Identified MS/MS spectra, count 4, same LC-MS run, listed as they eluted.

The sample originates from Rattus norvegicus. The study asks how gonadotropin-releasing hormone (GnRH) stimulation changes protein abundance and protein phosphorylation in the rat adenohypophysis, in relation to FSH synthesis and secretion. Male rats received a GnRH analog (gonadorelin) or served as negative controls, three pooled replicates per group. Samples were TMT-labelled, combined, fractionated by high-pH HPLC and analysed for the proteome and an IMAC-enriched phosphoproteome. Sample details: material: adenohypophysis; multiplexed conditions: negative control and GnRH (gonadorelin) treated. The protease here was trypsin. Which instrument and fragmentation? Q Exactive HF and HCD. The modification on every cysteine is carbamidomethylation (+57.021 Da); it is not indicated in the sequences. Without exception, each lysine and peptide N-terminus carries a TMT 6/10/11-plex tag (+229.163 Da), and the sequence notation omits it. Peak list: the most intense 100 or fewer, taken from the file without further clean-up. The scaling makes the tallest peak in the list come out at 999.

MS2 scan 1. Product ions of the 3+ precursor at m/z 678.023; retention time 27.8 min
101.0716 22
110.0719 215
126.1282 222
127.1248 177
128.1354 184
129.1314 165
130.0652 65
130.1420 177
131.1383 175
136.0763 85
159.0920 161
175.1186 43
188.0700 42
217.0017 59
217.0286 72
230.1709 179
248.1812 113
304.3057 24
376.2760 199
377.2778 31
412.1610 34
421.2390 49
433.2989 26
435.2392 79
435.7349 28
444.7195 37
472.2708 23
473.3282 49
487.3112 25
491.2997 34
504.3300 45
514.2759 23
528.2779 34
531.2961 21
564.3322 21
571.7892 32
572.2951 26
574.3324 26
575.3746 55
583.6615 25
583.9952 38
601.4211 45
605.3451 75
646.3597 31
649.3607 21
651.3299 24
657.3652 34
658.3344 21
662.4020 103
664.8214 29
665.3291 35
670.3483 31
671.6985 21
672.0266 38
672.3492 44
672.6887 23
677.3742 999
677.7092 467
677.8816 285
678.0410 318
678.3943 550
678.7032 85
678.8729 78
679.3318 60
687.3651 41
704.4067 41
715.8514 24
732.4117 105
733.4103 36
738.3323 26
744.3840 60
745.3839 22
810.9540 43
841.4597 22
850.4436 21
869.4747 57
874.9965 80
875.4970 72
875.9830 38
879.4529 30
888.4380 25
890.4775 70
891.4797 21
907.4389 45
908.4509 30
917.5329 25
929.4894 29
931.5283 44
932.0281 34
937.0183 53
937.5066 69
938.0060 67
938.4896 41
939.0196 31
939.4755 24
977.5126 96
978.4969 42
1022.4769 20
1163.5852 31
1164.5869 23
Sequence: SGLSTGHWSGEVNDK
Probability: 0.99
Molecular formula: C82[13C]8H140N22[15N]2O29
Monoisotopic mass: 2031.0427 Da
Backbone bonds with an ion: 10 of 14
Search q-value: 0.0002
Protein's organism: Rattus norvegicus
Residues whose order the peaks leave open: S1-L3, T5-G6, G10-E11
Peak identities:
- imm H, 110.07
- tag reporter, 126.13
- tag reporter, 127.12
- tag reporter, 128.14
- tag reporter, 129.13
- tag reporter, 130.14
- tag reporter, 131.14
- imm W, 159.09
- tag ion, 230.17
- y1+, 376.28
- y1+ isotope, 377.28
- b7++, 435.24
- b3+, 487.31
- y2+, 491.30
- b8++, 528.28
- b9++, 571.79
- b9++ isotope, 572.30
- b4+, 574.33
- y3+, 605.35
- b5-H2O+, 657.37
- b11++, 664.82
- b11++ isotope, 665.33
- prec-H2O+++, 672.03
- prec-NH3+++, 672.35
- prec-NH3+++ isotope, 672.69
- y4+, 704.41
- b6+, 732.41
- b6+ isotope, 733.41
- b7+, 869.47
- y6+, 890.48
- y6+ isotope, 891.48
- y7+, 977.51
- y8+, 1163.59
- y8+ isotope, 1164.59

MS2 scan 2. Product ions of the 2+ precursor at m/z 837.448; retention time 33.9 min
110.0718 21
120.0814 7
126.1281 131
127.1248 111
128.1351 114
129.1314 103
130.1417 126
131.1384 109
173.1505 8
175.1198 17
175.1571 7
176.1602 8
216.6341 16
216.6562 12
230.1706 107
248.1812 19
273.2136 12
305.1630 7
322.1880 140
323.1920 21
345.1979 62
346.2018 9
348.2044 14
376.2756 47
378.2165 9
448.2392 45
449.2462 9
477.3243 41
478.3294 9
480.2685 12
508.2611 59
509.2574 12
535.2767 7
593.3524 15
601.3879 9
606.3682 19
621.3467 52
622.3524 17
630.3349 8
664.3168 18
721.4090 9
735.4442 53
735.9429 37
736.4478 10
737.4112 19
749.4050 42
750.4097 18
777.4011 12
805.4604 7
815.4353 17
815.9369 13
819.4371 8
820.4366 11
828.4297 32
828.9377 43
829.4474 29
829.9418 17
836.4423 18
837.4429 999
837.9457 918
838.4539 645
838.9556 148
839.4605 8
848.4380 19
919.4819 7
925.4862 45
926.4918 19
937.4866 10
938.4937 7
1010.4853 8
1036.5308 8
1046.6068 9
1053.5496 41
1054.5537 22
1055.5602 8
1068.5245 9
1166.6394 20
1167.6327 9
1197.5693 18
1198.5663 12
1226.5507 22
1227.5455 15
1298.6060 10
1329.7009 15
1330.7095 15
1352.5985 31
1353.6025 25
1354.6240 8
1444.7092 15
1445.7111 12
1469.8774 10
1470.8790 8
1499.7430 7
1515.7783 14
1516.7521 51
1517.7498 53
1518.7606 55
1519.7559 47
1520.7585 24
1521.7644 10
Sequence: DYIQSTMETK
Probability: 0.99
Molecular formula: C67[13C]8H122N14[15N]2O24S
Monoisotopic mass: 1672.8748 Da
Backbone bonds with an ion: 8 of 9
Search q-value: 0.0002
Residues whose order the peaks leave open: S5-T6
Peak identities:
- tag reporter, 126.13
- tag reporter, 127.12
- tag reporter, 128.14
- tag reporter, 129.13
- tag reporter, 130.14
- tag reporter, 131.14
- tag ion, 230.17
- b1+, 345.20
- b1+ isotope, 346.20
- y1+, 376.28
- y2+, 477.32
- y2+ isotope, 478.33
- a2+, 480.27
- b2+, 508.26
- a3+, 593.35
- y3+, 606.37
- b3+, 621.35
- b3+ isotope, 622.35
- a4+, 721.41
- y4+, 737.41
- b4+, 749.41
- b4+ isotope, 750.41
- prec-NH3++, 828.94
- prec++, 837.44
- prec++ isotope, 837.95
- prec++ 2nd isotope, 838.45
- prec++ 3rd isotope, 838.96
- b6-H2O+, 919.48
- y6+, 925.49
- y6+ isotope, 926.49
- b6+, 937.49
- b6+ isotope, 938.49
- y7-NH3+, 1036.53
- y7+, 1053.55
- y7+ isotope, 1054.55
- y7+ 2nd isotope, 1055.56
- b7+, 1068.52
- y8+, 1166.64
- y8+ isotope, 1167.63
- b8+, 1197.57
- b8+ isotope, 1198.57
- b9+, 1298.61
- y9+, 1329.70
- y9+ isotope, 1330.71

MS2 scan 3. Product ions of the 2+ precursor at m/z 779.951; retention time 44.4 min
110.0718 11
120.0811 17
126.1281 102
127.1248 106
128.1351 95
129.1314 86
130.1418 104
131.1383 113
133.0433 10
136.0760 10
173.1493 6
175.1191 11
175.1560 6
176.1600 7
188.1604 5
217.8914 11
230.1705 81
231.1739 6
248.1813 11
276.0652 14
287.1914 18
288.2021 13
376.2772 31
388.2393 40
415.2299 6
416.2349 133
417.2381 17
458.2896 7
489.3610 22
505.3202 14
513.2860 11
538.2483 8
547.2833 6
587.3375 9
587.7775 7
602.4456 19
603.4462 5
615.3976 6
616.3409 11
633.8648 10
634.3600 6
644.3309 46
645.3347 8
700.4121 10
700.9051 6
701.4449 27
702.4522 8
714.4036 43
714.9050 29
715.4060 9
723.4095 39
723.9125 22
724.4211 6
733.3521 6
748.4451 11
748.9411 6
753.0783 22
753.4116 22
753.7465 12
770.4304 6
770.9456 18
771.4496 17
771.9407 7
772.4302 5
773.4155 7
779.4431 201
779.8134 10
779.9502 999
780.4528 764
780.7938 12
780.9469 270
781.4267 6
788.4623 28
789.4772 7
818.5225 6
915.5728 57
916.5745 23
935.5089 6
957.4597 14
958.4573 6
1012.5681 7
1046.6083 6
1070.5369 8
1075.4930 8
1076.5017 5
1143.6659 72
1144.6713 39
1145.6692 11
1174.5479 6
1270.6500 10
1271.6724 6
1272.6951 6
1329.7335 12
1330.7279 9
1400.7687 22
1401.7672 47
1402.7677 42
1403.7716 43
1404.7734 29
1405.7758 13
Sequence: GEPMPSELKL
Probability: 0.99
Molecular formula: C64[13C]8H121N13[15N]2O20S
Monoisotopic mass: 1557.8842 Da
Backbone bonds with an ion: 8 of 9
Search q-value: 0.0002
Protein's organism: Rattus norvegicus
Residues whose order the peaks leave open: S6-E7
Peak identities:
- tag reporter, 126.13
- tag reporter, 127.12
- tag reporter, 128.14
- tag reporter, 129.13
- tag reporter, 130.14
- tag reporter, 131.14
- tag ion, 230.17
- tag ion isotope, 231.17
- b1+, 287.19
- a2+, 388.24
- b2+, 416.23
- b2+ isotope, 417.24
- y6++, 458.29
- y2+, 489.36
- b3+, 513.29
- y3+, 602.45
- y3+ isotope, 603.45
- b4+, 644.33
- b4+ isotope, 645.33
- b9++, 714.40
- b9++ isotope, 714.91
- b9++ 2nd isotope, 715.41
- prec-H2O++, 770.95
- prec-H2O++ isotope, 771.45
- prec++, 779.95
- prec++ isotope, 780.45
- y5+, 818.52
- y6+, 915.57
- y6+ isotope, 916.57
- b7+, 957.46
- b7+ isotope, 958.46
- y7+, 1046.61
- b8+, 1070.54
- y8+, 1143.67
- y8+ isotope, 1144.67
- y8+ 2nd isotope, 1145.67
- y9+, 1272.70

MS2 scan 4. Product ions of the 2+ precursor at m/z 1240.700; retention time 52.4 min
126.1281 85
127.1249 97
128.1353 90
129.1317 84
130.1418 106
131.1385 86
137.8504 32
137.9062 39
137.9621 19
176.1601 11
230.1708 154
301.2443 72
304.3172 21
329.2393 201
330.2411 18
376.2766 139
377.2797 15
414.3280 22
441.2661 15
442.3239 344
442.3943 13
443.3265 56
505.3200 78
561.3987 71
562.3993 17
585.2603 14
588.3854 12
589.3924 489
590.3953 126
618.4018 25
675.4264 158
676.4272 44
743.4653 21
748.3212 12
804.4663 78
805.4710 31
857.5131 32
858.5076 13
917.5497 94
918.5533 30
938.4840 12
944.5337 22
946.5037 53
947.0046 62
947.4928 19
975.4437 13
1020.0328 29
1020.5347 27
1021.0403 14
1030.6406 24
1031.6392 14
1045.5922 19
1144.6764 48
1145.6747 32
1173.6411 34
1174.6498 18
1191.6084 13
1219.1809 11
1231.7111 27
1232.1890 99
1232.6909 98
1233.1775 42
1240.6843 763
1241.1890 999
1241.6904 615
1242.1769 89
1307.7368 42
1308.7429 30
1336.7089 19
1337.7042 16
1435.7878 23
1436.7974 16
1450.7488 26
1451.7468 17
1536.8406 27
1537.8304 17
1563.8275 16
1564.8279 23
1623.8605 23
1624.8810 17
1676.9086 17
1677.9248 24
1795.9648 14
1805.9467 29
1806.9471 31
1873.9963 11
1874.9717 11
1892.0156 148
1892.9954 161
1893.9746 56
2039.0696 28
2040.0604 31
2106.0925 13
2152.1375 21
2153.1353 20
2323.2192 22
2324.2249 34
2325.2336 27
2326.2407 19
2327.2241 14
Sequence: VLFPGNSTQYNILEGLEK
Probability: 0.99
Molecular formula: C108[13C]8H184N24[15N]2O33
Monoisotopic mass: 2479.3728 Da
Backbone bonds with an ion: 16 of 17
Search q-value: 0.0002
Protein's organism: Rattus norvegicus
Residues whose order the peaks leave open: P4-G5
Peak identities:
- tag reporter, 126.13
- tag reporter, 127.12
- tag reporter, 128.14
- tag reporter, 129.13
- tag reporter, 130.14
- tag reporter, 131.14
- tag ion, 230.17
- a1+, 301.24
- b1+, 329.24
- b1+ isotope, 330.24
- y1+, 376.28
- y1+ isotope, 377.28
- a2+, 414.33
- b2+, 442.32
- b2+ isotope, 443.33
- y2+, 505.32
- a3+, 561.40
- a3+ isotope, 562.40
- PGNSTQ internal, 585.26
- b3+, 589.39
- b3+ isotope, 590.40
- y3+, 618.40
- y4+, 675.43
- y4+ isotope, 676.43
- b5+, 743.47
- y5+, 804.47
- y5+ isotope, 805.47
- b6+, 857.51
- y6+, 917.55
- y6+ isotope, 918.55
- b7+, 944.53
- y15++, 946.50
- y15++ isotope, 947.00
- y16++, 1020.03
- y16++ isotope, 1020.53
- y16++ 2nd isotope, 1021.04
- y7+, 1030.64
- y7+ isotope, 1031.64
- b8+, 1045.59
- y8+, 1144.68
- y8+ isotope, 1145.67
- b9+, 1173.64
- b9+ isotope, 1174.65
- prec-H2O++, 1231.71
- prec-NH3++, 1232.19
- prec-NH3++ isotope, 1232.69
- prec++, 1240.68
- prec++ isotope, 1241.19
- prec++ 2nd isotope, 1241.69
- y9+, 1307.74
- y9+ isotope, 1308.74
- b10+, 1336.71
- b10+ isotope, 1337.70
- y10+, 1435.79
- y10+ isotope, 1436.80
- b11+, 1450.75
- b11+ isotope, 1451.75
- y11+, 1536.84
- b12+, 1563.83
- b12+ isotope, 1564.83
- y12+, 1623.86
- b13+, 1676.91
- b13+ isotope, 1677.92
- b14+, 1805.95
- b14+ isotope, 1806.95
- y15-H2O+, 1874.00
- y15-NH3+, 1874.97
- y15+, 1892.02
- y16+, 2039.07
- y16+ isotope, 2040.06
- y17+, 2152.14
- y17+ isotope, 2153.14